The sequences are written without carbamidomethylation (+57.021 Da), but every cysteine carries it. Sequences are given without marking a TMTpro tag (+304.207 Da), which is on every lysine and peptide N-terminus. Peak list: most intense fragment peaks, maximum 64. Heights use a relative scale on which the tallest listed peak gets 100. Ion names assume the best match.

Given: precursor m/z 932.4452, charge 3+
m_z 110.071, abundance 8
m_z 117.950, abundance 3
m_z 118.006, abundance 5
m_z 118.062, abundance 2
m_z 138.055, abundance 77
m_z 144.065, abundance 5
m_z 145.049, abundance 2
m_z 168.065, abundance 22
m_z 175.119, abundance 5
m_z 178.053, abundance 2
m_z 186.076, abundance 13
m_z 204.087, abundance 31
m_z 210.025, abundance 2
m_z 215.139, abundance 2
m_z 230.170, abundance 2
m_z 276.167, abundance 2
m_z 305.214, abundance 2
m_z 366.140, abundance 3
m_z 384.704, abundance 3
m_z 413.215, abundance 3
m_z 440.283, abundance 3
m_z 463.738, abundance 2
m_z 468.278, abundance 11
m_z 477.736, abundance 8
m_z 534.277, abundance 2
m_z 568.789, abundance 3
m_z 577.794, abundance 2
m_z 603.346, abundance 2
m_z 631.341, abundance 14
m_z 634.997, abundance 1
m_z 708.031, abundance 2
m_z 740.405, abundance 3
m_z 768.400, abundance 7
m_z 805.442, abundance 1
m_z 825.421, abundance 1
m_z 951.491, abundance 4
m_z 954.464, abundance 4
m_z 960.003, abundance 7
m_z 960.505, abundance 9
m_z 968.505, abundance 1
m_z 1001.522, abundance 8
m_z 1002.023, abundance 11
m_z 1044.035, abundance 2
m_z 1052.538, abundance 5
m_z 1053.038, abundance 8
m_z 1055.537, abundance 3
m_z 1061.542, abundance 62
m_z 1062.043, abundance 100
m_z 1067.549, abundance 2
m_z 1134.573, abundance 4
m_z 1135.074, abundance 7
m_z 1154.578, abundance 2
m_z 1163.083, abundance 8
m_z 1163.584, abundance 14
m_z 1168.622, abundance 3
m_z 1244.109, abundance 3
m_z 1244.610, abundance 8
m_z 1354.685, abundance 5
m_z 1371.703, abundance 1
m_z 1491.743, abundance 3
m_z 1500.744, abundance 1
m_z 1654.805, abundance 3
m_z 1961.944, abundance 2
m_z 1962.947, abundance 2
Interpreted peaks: 1062.043: Y1(2+) isotope; 138.055: ox HexNAc fragment; 1061.542: Y1(2+); 204.087: ox HexNAc; 168.065: ox HexNAc-2H2O; 1163.584: Y2(2+) isotope; 631.341: b2; 186.076: ox HexNAc-H2O; 468.278: b1; 960.505: Y0(2+) isotope; 477.736: b5(2+); 1244.610: Y3(2+) isotope; 110.071: imm H; 1163.083: Y2(2+); 960.003: Y0(2+); 768.400: b3; 144.065: ox HexNAc fragment; 175.119: y1; 1134.573: y10-17; 954.464: b5; 568.789: b7-18(2+); 440.283: a1; 413.215: b4(2+); 366.140: ox HexHexNAc; 1244.109: Y3(2+); 740.405: a3; 384.704: b3(2+); 534.277: b6(2+); 603.346: a2; 305.214: tag ion; 1154.578: b7; 1067.549: b6; 708.031: Y1(3+); 276.167: y2; 577.794: b7(2+); 825.421: b4
Assignment: YYHGELSYLN(HexNAc2Hex2Fuc1)VTR
Match confidence: fairly confident, 90%
Lower-ranked matches: nothing close
PTMs: an N-glycan of composition HexNAc2Hex2Fuc1 on N10; Chemical formula: C116[13C]7H188N22[15N]2O49; Calculated mass: 2794.3133 Da; Precursor mass error: +0.2 ppm; Share of listed intensity explained: 83%; Bonds covered: 9 of 12; Neutral mass: 2794.314 Da

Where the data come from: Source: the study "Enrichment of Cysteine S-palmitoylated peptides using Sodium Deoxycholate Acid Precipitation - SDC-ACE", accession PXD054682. Species in the dataset: Acyrthosiphon pisum and Mus musculus. Carbonate membrane enrichment, NEM blocking of free cysteines, Lys-C/trypsin digestion, TMTpro labelling, SDC acid precipitation, DTT de-palmitoylation and iodoacetamide alkylation, high-pH RP fractionation into 20 fractions; nanoLC C18, Orbitrap Exploris 480, HCD. Sample details: material: tissue membrane protein fraction (pooled TMT mix of six tissues); tmt channels: kidney, heart, brain, liver, brown adipose tissue, white adipose tissue (2 replicates each), tissue mixture; extract: SDC-ACE enriched de-palmitoylated peptides; method: TMTpro labelling, high pH RP fractionation, Orbitrap Exploris 480, HCD; fraction: high pH fraction 04. The digestion used trypsin. The method of fragmentation was HCD.